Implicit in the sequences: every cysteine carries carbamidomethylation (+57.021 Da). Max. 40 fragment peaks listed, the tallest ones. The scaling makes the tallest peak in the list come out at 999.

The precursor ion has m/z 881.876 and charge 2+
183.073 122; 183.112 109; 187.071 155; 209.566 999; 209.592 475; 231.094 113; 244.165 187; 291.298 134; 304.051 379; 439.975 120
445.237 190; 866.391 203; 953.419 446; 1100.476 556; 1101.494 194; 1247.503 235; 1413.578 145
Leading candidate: GEVTEM[Oxidation]FSYEESNPK, secure
Molecular formula: C75H111N17O30S; Share of listed intensity explained: 41%; Cleavages seen: 7 of 14; Precursor neutral mass: 1761.737 Da; Order not shown by the fragments: G1-E2, V3-E5, Y9-E11, S12-N13, P14-K15
Peak annotations: 187.071: b2, 244.165: y2, 445.237: y4, 866.391: y7, 953.419: y8, 1100.476: y9, 1247.503: y10

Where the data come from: Peptides were produced with trypsin as the protease. For these measurements the instrument was Q Exactive HF.